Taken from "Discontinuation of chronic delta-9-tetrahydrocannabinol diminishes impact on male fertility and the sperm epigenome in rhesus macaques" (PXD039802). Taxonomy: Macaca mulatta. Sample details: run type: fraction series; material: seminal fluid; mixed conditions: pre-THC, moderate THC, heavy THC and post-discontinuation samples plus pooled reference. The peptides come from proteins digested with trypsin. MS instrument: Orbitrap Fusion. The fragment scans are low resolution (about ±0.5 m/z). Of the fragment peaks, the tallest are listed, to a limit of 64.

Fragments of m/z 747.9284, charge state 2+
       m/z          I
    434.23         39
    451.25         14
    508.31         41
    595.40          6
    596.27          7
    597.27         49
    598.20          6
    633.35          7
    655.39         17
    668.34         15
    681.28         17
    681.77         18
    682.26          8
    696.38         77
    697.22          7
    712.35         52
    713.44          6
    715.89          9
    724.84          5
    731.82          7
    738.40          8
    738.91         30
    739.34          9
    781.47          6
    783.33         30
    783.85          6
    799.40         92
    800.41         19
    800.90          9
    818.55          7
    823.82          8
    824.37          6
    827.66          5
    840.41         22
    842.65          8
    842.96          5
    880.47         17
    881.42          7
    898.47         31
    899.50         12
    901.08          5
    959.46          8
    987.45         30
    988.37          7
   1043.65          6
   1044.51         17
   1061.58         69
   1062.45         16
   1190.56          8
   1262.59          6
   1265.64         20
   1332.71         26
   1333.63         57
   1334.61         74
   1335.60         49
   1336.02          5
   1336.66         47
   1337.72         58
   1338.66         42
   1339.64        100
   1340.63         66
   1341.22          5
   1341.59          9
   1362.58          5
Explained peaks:
- b1, 434.23
- y1, 451.25
- y2, 508.31
- b2, 597.27
- b2 13C, 598.20
- y3, 655.39
- a3, 668.34
- b3, 696.38
- b3 13C, 697.22
- y4, 712.35
- y4 13C, 713.44
- parent-H2O++, 738.91
- y5-H2O, 781.47
- b4, 783.33
- y5, 799.40
- y5 13C, 800.41
- b5, 840.41
- y6-H2O, 880.47
- y6, 898.47
- y6 13C, 899.50
- a6, 959.46
- b6, 987.45
- b6 13C, 988.37
- y7-H2O, 1043.65
- b7, 1044.51
- y7, 1061.58
- y7 13C, 1062.45
Proposed sequence: [TMTpro]-EYVSGFGK[TMTpro]
Conf.: almost certain
Molecular formula: C57[13C]14H109N11[15N]4O19
Theoretical neutral mass: 1493.8375 Da
Cleavages seen: 7 of 7
Order not fixed by the main ion series: none